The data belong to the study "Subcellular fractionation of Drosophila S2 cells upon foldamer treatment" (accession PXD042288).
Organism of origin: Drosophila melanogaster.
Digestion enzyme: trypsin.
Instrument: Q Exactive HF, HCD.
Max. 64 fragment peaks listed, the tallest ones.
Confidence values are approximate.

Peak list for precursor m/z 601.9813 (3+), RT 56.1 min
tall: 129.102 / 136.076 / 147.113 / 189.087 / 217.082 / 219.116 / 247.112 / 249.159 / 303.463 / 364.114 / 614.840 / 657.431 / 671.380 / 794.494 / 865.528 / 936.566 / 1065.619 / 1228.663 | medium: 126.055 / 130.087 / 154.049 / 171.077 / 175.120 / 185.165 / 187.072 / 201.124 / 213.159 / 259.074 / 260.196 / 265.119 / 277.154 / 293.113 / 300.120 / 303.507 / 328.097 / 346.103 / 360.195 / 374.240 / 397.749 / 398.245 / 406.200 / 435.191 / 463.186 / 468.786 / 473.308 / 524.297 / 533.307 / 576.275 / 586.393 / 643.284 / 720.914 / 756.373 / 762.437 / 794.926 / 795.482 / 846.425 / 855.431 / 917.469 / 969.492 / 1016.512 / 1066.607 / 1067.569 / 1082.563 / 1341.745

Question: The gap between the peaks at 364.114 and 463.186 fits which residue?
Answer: The gap is 99.072, which matches valine (V), residue mass 99.068.

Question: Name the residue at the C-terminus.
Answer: It is lysine (K).

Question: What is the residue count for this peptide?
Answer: Number of residues: 16.

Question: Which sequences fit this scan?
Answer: SEM(ox)VIYEAAHAIVNLK 99%

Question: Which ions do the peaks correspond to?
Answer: y1-18 129.102, y1-17 130.087, imm Y 136.076, y1 147.113, int. VI-28 185.165, a2 189.087, int. VI 213.159, b2 217.082, int. M(ox)V-28 219.116, int. M(ox)V 247.112, int. IY-28 249.159, y2 260.196, int. YE-28 265.119, int. IY 277.154, int. YE 293.113, b3-64 300.120, b3-18 346.103, int. M(ox)VI 360.195, b3 364.114, y3 374.240, y7(2+) 397.749, int. IYE 406.200, a4 435.191, b4 463.186, y9(2+) 468.786, y4 473.308, y10-18(2+) 524.297, y10(2+) 533.307, b5 576.275, y5 586.393, y11(2+) 614.840, y6 657.431, y12(2+) 671.380, y13(2+) 720.914, y7 794.494, y8 865.528, y9 936.566, y11 1228.663, y12 1341.745

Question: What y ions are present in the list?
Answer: y1, y2, y3, y4, y5, y6, y7, y8, y9, y10, y11, y12 and y13.

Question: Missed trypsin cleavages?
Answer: The peptide contains none.

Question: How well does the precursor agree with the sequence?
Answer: The m/z should be 601.9818 in theory, so the error is -0.9 ppm.

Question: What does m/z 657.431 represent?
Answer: What appears at m/z 657.431 is y6, namely the last 6 residues (AIVNLK), charge 1+.